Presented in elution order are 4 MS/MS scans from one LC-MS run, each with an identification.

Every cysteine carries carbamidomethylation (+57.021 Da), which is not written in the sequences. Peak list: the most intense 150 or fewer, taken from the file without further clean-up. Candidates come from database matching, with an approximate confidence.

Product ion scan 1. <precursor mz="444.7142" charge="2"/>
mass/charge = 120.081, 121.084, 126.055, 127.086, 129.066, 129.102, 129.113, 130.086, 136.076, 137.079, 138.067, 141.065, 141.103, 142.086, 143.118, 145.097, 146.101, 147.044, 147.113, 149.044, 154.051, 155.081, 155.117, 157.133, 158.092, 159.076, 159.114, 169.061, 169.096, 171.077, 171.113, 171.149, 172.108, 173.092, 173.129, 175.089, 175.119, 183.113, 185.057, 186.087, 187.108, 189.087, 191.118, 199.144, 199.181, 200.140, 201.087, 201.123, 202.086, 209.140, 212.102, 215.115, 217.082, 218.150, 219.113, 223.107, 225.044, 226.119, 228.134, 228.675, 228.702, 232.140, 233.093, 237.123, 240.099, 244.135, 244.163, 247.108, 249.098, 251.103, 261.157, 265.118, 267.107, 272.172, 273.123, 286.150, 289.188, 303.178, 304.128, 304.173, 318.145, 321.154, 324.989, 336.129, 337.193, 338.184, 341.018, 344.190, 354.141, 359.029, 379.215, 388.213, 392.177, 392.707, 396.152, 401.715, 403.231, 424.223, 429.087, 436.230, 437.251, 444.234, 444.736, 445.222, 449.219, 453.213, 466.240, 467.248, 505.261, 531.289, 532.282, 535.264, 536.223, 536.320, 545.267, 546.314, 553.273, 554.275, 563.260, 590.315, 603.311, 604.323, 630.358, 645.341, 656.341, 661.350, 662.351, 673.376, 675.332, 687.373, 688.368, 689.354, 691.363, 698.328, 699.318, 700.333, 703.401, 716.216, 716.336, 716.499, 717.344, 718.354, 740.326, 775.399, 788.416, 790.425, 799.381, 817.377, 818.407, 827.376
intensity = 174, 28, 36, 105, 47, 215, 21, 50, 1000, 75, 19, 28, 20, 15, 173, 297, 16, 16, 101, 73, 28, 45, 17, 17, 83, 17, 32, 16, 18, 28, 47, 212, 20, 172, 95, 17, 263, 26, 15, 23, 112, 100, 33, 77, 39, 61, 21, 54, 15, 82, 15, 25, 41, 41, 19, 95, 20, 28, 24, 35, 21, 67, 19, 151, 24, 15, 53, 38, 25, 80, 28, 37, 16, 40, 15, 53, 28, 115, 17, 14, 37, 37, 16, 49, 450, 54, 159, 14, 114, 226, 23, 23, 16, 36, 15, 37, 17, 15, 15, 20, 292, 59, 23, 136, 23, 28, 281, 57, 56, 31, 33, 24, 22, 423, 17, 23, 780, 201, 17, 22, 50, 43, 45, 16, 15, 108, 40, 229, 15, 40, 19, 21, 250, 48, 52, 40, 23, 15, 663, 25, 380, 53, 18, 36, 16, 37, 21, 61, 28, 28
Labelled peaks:
- y1 +R, 175.119
- y2 +G, 232.140
- y3 +A, 303.178
- y4 +Y, 466.240
- y5 +S, 553.273
- y6 +Y, 716.336
- y7 +T, 817.377
- b2 +AT, 173.092
- y1-17, 158.092
- y2-17, 215.115
- y3-17, 286.150
- y5-18, 535.264
- y6-18, 698.328
- b2-18, 155.081
- b3-18, 318.145
- a2, 145.097
- int(AG), 129.066
- int(YS-28), 223.107
- int(YS-18), 233.093
- int(TY-28), 237.123
- int(TY-18), 247.108
- int(YS), 251.103
- int(TY), 265.118
- immonium R, 129.113
- immonium Y, 136.076
- immonium Y isotope, 137.079
- a2 isotope, 146.101
- y4 isotope, 467.248
- y5 isotope, 554.275
- y6 isotope, 717.344
Candidates, best first:
#1 ATYSYAGR (almost certain)
Mods: none
Chemical formula: C39H57N11O13
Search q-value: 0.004
Residues whose order the peaks leave open: none

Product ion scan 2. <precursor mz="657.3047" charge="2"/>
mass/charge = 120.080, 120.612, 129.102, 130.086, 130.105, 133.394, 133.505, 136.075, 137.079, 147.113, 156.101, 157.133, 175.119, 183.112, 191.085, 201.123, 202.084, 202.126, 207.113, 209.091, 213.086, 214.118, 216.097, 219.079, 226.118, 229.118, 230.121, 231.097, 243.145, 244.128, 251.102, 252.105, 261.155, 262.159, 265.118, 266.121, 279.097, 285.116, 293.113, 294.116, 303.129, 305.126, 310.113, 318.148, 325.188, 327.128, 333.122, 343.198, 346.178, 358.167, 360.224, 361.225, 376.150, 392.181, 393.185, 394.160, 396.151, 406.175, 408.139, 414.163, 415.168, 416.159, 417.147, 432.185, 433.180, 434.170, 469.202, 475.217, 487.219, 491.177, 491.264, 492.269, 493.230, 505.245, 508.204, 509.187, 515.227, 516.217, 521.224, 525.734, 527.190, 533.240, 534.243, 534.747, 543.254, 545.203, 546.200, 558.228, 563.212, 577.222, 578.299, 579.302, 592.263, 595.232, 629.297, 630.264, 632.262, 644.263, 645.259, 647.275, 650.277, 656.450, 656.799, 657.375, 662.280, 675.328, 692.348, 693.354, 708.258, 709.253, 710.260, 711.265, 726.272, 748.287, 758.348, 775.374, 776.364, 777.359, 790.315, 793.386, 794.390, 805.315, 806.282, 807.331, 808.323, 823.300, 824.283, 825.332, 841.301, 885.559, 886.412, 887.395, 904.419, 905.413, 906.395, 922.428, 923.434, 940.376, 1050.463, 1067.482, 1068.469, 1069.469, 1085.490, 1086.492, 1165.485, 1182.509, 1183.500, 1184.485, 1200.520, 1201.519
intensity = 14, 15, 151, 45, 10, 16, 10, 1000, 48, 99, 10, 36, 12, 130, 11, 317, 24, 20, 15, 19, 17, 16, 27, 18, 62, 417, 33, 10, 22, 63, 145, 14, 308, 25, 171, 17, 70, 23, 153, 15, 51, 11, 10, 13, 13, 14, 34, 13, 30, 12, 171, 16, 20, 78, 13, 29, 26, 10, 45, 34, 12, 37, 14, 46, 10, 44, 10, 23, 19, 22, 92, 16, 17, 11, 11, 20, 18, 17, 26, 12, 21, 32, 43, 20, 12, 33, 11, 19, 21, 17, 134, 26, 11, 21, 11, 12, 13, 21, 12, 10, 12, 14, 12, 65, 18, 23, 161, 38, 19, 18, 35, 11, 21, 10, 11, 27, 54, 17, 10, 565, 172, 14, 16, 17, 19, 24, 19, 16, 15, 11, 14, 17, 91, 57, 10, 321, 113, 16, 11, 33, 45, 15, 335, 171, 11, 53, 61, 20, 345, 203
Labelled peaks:
- y1 +K, 147.113
- y2 +N, 261.155
- y3 +V, 360.224
- y4 +M, 491.264
- y5 +S, 578.299
- y7 +TN, 793.386
- y8 +E, 922.428
- y9 +Y, 1085.490
- y9^2+, 543.254
- y10 +D, 1200.520
- b2 +ID, 229.118
- b3 +Y, 392.181
- b4 +E, 521.224
- y1-18, 129.102
- y1-17, 130.086
- y2-18, 243.145
- y2-17, 244.128
- y3-17, 343.198
- y7-18, 775.374
- y7-17, 776.364
- y8-18, 904.419
- y9-18, 1067.482
- y9-17, 1068.469
- y9-18^2+, 534.243
- y10-18, 1182.509
- y10-17, 1183.500
- a2, 201.123
- a4, 493.230
- int(SM-28), 191.085
- int(NS), 202.084
- int(ET-18), 213.086
- int(VN), 214.118
- int(TN), 216.097
- int(SM), 219.079
- int(ET), 231.097
- int(DY-28), 251.102
- int(YE-28), 265.118
- int(DY), 279.097
- int(YE), 293.113
- int(TNS), 303.129
- int(SMV), 318.148
- int(NSM), 333.122
- int(YET-18), 376.150
- int(YET), 394.160
- int(DYE), 408.139
- int(TNSM), 434.170
- int(YETN), 508.204
- int(DYET), 509.187
- immonium Y, 136.075
- y1-18 isotope, 130.105
- immonium Y isotope, 137.079
- a2 isotope, 202.126
- b2 isotope, 230.121
- int(DY-28) isotope, 252.105
- y2 isotope, 262.159
- int(YE-28) isotope, 266.121
- int(YE) isotope, 294.116
- y3 isotope, 361.225
- b3 isotope, 393.185
- y4 isotope, 492.269
- y9-18^2+ isotope, 534.747
- y5 isotope, 579.302
- y7 isotope, 794.390
- y8 isotope, 923.434
- y9-17 isotope, 1069.469
- y9 isotope, 1086.492
- y10 isotope, 1201.519
Candidates, best first:
#1 IDYETNSMVNK (almost certain)
Mods: none
Chemical formula: C55H88N14O21S
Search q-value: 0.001
Residues whose order the peaks leave open: T5-N6

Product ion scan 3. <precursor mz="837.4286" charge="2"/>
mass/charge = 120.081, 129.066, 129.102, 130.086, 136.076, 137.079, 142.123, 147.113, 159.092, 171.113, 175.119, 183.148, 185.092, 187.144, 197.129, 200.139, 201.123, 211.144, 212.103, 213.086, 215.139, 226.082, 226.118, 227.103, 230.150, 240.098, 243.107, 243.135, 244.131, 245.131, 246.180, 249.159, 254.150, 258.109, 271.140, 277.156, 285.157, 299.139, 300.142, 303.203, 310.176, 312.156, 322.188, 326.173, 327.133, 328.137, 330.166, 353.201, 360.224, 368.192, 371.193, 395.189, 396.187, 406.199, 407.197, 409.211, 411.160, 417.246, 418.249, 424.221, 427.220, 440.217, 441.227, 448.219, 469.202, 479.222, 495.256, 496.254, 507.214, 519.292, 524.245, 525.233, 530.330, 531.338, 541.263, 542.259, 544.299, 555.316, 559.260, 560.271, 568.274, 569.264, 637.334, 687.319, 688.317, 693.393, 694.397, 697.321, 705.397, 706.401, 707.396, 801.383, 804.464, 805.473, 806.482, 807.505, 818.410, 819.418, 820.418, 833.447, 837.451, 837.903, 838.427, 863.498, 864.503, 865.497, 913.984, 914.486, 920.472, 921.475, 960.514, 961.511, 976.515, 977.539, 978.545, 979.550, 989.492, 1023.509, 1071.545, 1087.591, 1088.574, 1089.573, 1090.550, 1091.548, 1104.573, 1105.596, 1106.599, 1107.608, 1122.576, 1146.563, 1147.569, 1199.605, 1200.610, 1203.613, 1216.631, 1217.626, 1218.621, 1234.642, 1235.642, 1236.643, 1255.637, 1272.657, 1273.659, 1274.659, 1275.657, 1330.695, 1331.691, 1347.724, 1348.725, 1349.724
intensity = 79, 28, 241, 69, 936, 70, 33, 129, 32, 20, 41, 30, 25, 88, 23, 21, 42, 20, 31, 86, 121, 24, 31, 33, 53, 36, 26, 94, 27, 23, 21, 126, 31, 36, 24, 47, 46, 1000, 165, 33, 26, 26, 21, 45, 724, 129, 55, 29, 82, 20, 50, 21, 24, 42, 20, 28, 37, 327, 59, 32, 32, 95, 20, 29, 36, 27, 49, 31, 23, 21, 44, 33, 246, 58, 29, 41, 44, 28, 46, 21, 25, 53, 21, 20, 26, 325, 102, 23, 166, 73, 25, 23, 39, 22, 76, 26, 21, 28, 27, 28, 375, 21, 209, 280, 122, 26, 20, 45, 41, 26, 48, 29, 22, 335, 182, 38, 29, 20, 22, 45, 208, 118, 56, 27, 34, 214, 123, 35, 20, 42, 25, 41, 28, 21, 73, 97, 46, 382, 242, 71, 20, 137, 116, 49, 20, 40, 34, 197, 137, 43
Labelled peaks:
- y1 +K, 147.113
- y2 +V, 246.180
- y3 +G, 303.203
- y4 +G, 360.224
- y5 +G, 417.246
- y6 +L, 530.330
- y7 +Y, 693.393
- y8 +L, 806.482
- y9 +G, 863.498
- y10 +N, 977.539
- y11 +Q, 1105.596
- y12 +E, 1234.642
- y13 +I, 1347.724
- b2 +YY, 327.133
- b3 +I, 440.217
- b4 +E, 569.264
- b5 +Q, 697.321
- y1-18, 129.102
- y1-17, 130.086
- y10-17, 960.514
- y11-17, 1088.574
- y12-18, 1216.631
- y12-17, 1217.626
- y13-17, 1330.695
- a2, 299.139
- a4, 541.263
- int(GL), 171.113
- int(IE-28), 215.139
- int(EQ-18), 240.098
- int(QN), 243.107
- int(IE), 243.135
- int(YI-28), 249.159
- int(EQ), 258.109
- int(GGGV), 271.140
- int(YI), 277.156
- int(NGL), 285.157
- int(IEQ), 371.193
- int(YIE), 406.199
- int(NGLY), 448.219
- immonium Y, 136.076
- immonium Y isotope, 137.079
- a2 isotope, 300.142
- b2 isotope, 328.137
- y5 isotope, 418.249
- y6 isotope, 531.338
- y7 isotope, 694.397
- y9 isotope, 864.503
- y10-17 isotope, 961.511
- y10 isotope, 978.545
- y10 2nd isotope, 979.550
- y11-17 isotope, 1089.573
- y11 isotope, 1106.599
- y11 2nd isotope, 1107.608
- y12-17 isotope, 1218.621
- y12 isotope, 1235.642
- y12 2nd isotope, 1236.643
- y13-17 isotope, 1331.691
- y13 isotope, 1348.725
- y13 2nd isotope, 1349.724
Candidates, best first:
#1 YYIEQNGLYLGGGVK (almost certain)
Mods: none
Chemical formula: C78H116N18O23
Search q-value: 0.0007
Residues whose order the peaks leave open: none

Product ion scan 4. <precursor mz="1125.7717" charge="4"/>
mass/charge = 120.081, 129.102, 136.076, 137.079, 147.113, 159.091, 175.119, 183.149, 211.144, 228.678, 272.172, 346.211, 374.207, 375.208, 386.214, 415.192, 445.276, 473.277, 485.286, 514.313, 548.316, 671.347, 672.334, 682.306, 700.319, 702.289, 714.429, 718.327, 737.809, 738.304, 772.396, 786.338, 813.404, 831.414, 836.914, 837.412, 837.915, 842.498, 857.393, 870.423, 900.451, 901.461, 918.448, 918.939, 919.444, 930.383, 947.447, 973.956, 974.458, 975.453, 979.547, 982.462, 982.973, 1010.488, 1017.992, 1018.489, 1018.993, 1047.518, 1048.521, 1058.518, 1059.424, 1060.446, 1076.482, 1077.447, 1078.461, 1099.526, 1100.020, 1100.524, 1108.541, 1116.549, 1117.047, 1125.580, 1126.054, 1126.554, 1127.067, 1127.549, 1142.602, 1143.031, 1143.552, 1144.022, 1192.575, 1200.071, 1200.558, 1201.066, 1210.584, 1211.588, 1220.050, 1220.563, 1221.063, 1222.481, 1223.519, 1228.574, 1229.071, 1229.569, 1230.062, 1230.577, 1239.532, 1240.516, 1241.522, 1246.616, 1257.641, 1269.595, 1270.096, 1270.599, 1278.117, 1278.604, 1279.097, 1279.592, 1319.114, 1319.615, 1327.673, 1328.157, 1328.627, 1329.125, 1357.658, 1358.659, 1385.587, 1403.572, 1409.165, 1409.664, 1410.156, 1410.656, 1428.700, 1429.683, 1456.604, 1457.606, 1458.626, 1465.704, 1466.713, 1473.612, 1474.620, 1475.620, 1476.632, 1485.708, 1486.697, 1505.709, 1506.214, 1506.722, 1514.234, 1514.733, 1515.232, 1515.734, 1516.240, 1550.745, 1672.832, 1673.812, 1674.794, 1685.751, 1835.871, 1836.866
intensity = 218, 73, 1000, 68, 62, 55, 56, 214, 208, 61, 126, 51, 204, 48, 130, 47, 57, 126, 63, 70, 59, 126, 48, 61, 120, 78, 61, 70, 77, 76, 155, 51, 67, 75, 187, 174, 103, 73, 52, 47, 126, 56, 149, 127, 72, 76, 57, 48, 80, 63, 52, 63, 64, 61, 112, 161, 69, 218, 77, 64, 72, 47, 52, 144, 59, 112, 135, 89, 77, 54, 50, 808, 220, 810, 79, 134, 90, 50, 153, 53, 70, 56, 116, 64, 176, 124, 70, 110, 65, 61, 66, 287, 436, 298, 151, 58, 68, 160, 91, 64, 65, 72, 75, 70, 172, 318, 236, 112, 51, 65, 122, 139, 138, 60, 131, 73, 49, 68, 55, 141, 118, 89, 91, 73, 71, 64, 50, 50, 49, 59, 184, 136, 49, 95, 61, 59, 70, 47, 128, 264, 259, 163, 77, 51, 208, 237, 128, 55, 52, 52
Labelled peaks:
- y1 +K, 147.113
- y4 +RPN, 514.313
- y6 +TV, 714.429
- y7 +Q, 842.498
- y8 +H, 979.547
- y9 +Y, 1142.602
- y10 +D, 1257.641
- y12 +GN, 1428.700
- y14 +PF, 1672.832
- y14^2+, 836.914
- y15 +Y, 1835.871
- y15^2+, 918.448
- y16^2+ +Q, 982.462
- y17^2+ +A, 1017.992
- y18^2+ +Y, 1099.526
- y19^2+ +S, 1143.031
- y20^2+ +N, 1200.071
- y21^2+ +G, 1228.574
- y22^2+ +V, 1278.117
- y24^2+ +YV, 1409.165
- y25^2+ +L, 1465.704
- y26^2+ +P, 1514.234
- y38^4+, 1100.524
- b4, 415.192
- b10, 1076.482
- b11 +Y, 1239.532
- b13 +YA, 1473.612
- y1-18, 129.102
- y16-17^2+, 973.956
- y21-17^2+, 1220.050
- y22-17^2+, 1269.595
- y23-17^2+, 1319.114
- y26-17^2+, 1505.709
- b7-17, 682.306
- b10-17, 1059.424
- b11-17, 1222.481
- b12-17, 1385.587
- b13-17, 1456.604
- int(PLY), 374.207
- int(PLYV), 473.277
- int(QTVR), 485.286
- immonium F, 120.081
- immonium Y, 136.076
- immonium Y isotope, 137.079
- int(PLY) isotope, 375.208
- y14^2+ isotope, 837.412
- y14^2+ 2nd isotope, 837.915
- y16-17^2+ isotope, 974.458
- y17^2+ isotope, 1018.489
- y17^2+ 2nd isotope, 1018.993
- y18^2+ isotope, 1100.020
- y21^2+ isotope, 1229.071
- y21^2+ 2nd isotope, 1229.569
- y21^2+ 3rd isotope, 1230.062
- y22-17^2+ isotope, 1270.096
- y22-17^2+ 2nd isotope, 1270.599
- y23-17^2+ isotope, 1319.615
- y24^2+ isotope, 1409.664
- y24^2+ 2nd isotope, 1410.156
- y24^2+ 3rd isotope, 1410.656
- b13-17 isotope, 1457.606
- y26-17^2+ isotope, 1506.214
- y26-17^2+ 2nd isotope, 1506.722
- y26^2+ isotope, 1514.733
- y26^2+ 2nd isotope, 1515.232
- y26^2+ 3rd isotope, 1515.734
- y15 isotope, 1836.866
Candidates, best first:
#1 TGQQNGIDDFYYAPLYVVGNSYAQYPFGNDYHQTVRPNK (highly likely)
Mods: none
Chemical formula: C205H287N53O63
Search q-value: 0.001
Residues whose order the peaks leave open: G2-Q4, N5-F10, Y12-A13, Y16-V17, P26-F27, G28-N29, T34-V35, R36-N38

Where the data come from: The protease used was trypsin. The instrument in this experiment was Q Exactive HF; ions were fragmented by HCD.